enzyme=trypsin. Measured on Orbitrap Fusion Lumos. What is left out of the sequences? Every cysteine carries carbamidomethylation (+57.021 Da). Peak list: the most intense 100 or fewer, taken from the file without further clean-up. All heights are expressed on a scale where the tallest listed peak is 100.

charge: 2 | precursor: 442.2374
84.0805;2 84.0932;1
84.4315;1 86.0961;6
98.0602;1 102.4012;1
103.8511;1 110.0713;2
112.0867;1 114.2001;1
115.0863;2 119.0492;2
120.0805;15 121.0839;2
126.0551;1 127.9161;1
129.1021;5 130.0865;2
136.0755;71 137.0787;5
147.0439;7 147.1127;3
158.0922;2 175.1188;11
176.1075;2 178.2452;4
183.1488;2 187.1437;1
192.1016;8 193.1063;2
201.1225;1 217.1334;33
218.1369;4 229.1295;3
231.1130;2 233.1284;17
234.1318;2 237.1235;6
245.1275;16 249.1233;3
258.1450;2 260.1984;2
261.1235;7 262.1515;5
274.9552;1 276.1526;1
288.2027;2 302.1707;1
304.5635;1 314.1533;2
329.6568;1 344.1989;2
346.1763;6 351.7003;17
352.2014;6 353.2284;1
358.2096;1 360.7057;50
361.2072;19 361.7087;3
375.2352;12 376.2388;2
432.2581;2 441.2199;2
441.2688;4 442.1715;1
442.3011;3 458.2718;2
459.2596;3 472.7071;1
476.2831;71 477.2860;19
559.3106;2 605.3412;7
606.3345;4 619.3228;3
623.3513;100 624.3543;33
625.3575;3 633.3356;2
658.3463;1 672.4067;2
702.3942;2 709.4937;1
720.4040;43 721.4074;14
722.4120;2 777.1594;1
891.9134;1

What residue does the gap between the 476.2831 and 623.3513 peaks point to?
A difference of 147.0682 is observed; it matches phenylalanine (F), residue mass 147.0684.

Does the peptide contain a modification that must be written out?
No modifications to list.

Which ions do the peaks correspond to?
- y1, 175.1188
- y2, 262.1515
- y3, 375.2352
- y4, 476.2831
- y5, 623.3513
- y6, 720.4040
- y6(2+), 360.7057
- b2, 261.1235
- y1-NH3, 158.0922
- y2-NH3, 245.1275
- y3-NH3, 358.2096
- y4-H2O, 458.2718
- y4-NH3, 459.2596
- y5-H2O, 605.3412
- y6-H2O, 702.3942
- y6-H2O(2+), 351.7003
- a2, 233.1284
- int IS, 201.1225
- int FT-H2O, 231.1130
- int FT, 249.1233
- int TIS, 302.1707
- int PFT, 346.1763
- immonium L/I, 86.0961
- immonium R-NH3, 112.0867
- immonium F, 120.0805
- immonium Y, 136.0755
- immonium F M+1, 121.0839
- immonium Y M+1, 137.0787
- a2 M+1, 234.1318
- y6-H2O(2+) M+1, 352.2014
- y6(2+) M+1, 361.2072
- y6(2+) M+2, 361.7087
- y3 M+1, 376.2388
- y4 M+1, 477.2860
- y5 M+1, 624.3543
- y5 M+2, 625.3575
- y6 M+1, 721.4074
- y6 M+2, 722.4120

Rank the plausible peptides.
YPFTISR (high, 99%)

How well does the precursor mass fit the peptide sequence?
Computed m/z 442.2373, giving +0.3 ppm error.

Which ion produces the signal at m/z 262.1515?
The peak at m/z 262.1515 comes from y2, that is, the last 2 residues (SR), charge 1+.